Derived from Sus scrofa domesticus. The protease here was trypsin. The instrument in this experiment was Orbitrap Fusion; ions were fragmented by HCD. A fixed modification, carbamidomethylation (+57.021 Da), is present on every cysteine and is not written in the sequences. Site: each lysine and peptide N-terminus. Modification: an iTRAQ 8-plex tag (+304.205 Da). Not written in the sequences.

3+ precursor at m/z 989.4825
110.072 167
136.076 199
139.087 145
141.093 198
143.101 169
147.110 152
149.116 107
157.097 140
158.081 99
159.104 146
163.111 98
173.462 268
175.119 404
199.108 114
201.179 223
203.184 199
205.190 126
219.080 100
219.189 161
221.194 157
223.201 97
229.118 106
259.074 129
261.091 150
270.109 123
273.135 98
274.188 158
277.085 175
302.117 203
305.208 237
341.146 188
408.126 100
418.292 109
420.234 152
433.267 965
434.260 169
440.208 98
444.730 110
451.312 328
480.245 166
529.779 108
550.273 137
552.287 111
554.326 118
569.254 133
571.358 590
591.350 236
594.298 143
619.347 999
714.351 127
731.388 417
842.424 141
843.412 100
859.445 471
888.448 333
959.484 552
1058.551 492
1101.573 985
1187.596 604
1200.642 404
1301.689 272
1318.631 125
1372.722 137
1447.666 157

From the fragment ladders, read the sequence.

From precursor m/z 989.4825 and charge 3+, the neutral mass comes to 2965.426 Da.

The y-ion series, read from the C-terminus, with a start of 19.018 (water plus a proton):
y1 175.119: +156.101 = R
y2 274.188: +99.069 = V
y ion 571.358: +297.170 = an unassigned stretch
y ion 731.388: +160.030 = C(+57.02)
y ion 859.445: +128.057 = Q
y ion 1101.573: +242.128 = a gap that could be E + L/I
y ion 1200.642: +99.069 = V
y ion 1301.689: +101.047 = T
y ion 1372.722: +71.033 = A
From the end of the y ladder to the whole peptide (MH+): 1593.71 = an unassigned stretch

b series (read from the N-terminus; start 1.007, a proton):
b1 433.267: +432.260 = Q with the terminal +304.21
b2 619.347: +186.080 = W
b ion 888.448: +269.101 = an unassigned stretch
b ion 959.484: +71.036 = A
b ion 1058.551: +99.067 = V
b ion 1187.596: +129.045 = E
b ion 1318.631: +131.035 = M
b ion 1447.666: +129.035 = E

From b 1447.666, y 1372.722 and the neutral mass: 147.05 = M(+15.99)

Sequence with mass gaps: QW(269.101 Da)AVEMEM[Oxidation]ATV(242.128 Da)QC(297.170 Da)VR.

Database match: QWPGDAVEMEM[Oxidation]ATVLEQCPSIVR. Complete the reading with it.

269.101 = PGD (calculated 269.101)
242.128 = LE (calculated 242.127)
297.170 = PSI (calculated 297.169)
Calculated mass 2965.429 Da; observed 2965.426 Da.

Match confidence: 95%
Fragment assignments: 175.12 (y1); 219.08 (internal-M[Oxidation]A); 229.12 (internal-VE); 259.07 (internal-EM[Oxidation]-H2O); 261.09 (internal-EM); 270.11 (internal-PGD); 274.19 (y2); 277.09 (internal-EM[Oxidation]); 341.15 (internal-PGDA); 408.13 (internal-MEM[Oxidation]); 433.27 (b1); 554.33 (y5-NH3); 569.25 (internal-PGDAVE); 571.36 (y5); 591.35 (a2); 619.35 (b2); 714.35 (y6-NH3); 731.39 (y6); 842.42 (y7-NH3); 859.45 (y7); 888.45 (b5); 959.48 (b6); 1058.55 (b7); 1101.57 (y9); 1187.60 (b8); 1200.64 (y10); 1301.69 (y11); 1318.63 (b9); 1372.72 (y12); 1447.67 (b10)